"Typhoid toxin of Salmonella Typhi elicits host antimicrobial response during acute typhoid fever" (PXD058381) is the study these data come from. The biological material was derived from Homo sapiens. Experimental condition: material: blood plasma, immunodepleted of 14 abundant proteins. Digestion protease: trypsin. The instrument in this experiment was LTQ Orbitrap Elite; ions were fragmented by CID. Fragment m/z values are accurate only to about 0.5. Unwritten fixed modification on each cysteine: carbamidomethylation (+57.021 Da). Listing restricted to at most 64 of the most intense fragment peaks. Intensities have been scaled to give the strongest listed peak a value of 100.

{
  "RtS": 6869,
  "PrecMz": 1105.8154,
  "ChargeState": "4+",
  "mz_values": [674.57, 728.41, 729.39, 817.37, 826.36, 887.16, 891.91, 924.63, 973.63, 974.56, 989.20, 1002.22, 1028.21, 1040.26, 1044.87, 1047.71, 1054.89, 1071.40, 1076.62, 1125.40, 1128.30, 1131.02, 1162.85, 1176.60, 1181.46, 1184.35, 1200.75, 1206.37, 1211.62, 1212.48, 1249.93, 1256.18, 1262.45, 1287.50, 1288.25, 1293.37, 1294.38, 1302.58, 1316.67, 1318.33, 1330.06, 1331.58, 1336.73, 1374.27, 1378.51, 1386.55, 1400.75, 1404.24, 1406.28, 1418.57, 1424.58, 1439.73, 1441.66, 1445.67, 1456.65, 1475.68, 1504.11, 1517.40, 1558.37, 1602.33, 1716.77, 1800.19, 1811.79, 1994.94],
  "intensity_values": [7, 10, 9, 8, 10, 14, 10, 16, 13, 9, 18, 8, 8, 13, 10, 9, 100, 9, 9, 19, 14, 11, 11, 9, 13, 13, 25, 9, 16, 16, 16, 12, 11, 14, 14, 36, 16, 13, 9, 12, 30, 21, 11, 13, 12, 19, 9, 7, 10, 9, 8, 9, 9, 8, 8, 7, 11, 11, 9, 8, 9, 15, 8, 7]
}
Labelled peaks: 674.57 = y5; 973.63 = y8 +AN[Deamidated]I; 1316.67 = y11 +DDL; 1445.67 = y12 +E; 1125.40 = y30+++; 1293.37 = y34+++; 1406.28 = y37+++ +PIK; 1047.71 = b9; 1176.60 = b10 +E; 1181.46 = b21++; 1331.58 = b24++ +SLT; 1424.58 = b26++ +GK; 1249.93 = b34+++; 1330.06 = y24++ or y35-H2O+++; 974.56 = y8 isotope
Interpretation: GFPIKEDFLEQSEQLFGAKPVSLTGKQEDDLAN[Deamidated]INQWVK
Confidence in the match: toss-up
Could also be: GFPIKEDFLEQSEQLFGAKPVSLTGKQEDDLANIN[Deamidated]QWVK [long shot]; GFPIKEDFLEQSEQLFGAKPVSLTGKQEDDLANINQ[Deamidated]WVK [long shot]
The doubt is over which residue is modified.
Protein match: Alpha-2-antiplasmin (SERPINF2, P08697); Protein positions: 171-209